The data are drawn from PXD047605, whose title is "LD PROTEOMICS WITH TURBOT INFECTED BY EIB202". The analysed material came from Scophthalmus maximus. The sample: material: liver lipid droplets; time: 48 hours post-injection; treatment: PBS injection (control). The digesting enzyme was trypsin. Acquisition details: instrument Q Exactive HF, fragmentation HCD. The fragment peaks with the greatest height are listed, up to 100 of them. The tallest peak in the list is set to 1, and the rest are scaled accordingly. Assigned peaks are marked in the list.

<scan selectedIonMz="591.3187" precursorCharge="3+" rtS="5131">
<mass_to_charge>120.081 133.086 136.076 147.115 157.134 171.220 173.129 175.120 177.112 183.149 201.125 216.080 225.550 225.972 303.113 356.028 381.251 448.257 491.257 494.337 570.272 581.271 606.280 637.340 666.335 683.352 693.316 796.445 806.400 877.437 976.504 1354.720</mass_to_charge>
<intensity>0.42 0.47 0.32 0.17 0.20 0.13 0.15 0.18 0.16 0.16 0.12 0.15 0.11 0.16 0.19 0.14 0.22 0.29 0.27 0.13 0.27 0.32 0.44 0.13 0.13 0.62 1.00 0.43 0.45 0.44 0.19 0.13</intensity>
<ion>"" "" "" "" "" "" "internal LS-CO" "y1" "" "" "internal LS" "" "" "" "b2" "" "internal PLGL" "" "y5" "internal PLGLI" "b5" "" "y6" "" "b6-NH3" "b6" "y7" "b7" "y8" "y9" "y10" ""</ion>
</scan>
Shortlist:
  (+57.02)-MNPLGLIVALSDSGTAR, more likely than not
  M(+57.02)NPLGLIVALSDSGTAR, less likely
Neutral mass: 1770.934 Da